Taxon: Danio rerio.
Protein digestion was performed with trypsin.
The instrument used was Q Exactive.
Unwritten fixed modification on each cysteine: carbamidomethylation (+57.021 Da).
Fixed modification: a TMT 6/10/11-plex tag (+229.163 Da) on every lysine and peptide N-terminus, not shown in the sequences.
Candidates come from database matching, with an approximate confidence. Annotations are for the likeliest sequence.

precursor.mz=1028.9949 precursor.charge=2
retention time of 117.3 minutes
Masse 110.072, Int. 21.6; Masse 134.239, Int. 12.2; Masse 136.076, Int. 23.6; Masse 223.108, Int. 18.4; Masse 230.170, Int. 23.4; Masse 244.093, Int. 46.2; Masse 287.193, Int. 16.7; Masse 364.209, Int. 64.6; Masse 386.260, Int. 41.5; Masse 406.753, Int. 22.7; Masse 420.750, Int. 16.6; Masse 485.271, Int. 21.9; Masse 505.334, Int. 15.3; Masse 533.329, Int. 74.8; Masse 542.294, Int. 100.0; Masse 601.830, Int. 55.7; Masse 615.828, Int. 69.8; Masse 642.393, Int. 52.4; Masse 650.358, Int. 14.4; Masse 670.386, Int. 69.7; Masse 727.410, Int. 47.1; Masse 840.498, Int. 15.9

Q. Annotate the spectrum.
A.
110.072,immonium H
136.076,immonium Y
230.170,tag ion
244.093,internal EN
287.193,b1
386.260,b2
505.334,a3
533.329,b3
542.294,b8²⁺
615.828,b9²⁺
642.393,a4
670.386,b4
727.410,b5
840.498,b6

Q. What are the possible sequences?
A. GVFHGIENFINEASYM
Confidence: 99%